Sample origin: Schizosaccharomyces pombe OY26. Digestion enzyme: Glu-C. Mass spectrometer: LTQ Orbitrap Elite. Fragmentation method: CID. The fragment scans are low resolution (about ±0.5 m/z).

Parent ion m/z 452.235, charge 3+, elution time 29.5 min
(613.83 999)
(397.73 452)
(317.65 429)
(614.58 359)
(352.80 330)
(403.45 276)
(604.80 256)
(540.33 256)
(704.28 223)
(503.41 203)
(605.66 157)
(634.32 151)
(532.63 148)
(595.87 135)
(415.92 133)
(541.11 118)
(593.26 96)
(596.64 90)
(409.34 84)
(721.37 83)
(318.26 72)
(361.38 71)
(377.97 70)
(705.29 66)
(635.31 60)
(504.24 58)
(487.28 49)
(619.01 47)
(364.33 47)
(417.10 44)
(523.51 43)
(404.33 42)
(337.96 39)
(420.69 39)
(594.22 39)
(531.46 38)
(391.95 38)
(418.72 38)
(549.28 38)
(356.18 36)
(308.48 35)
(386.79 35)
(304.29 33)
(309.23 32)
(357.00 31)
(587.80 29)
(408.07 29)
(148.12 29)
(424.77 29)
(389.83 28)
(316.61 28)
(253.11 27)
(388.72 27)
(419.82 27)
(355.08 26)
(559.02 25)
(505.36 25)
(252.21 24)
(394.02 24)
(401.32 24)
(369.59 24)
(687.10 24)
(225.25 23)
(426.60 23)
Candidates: {"KYRASDMARKE": "firm, 99%"}
Elemental formula: C56H95N19O18S | Calculated mass: 1353.6823 Da | Bond coverage: 6 of 10 | Source protein: Iron-sulfur cluster biogenesis chaperone, mitochondrial (ssc1, P22774) | Protein positions: 564-574 | Organism: Schizosaccharomyces pombe
Peak annotations: 148.12 [y1], 317.65 [y5++], 403.45 [b10+++], 503.41 [y4], 504.24 [y4 iso1], 532.63 [y9++], 540.33 [b9++], 604.80 [b10++ or y10-H2O++], 613.83 [y10++], 634.32 [y5], 635.31 [y5 iso1], 721.37 [b6]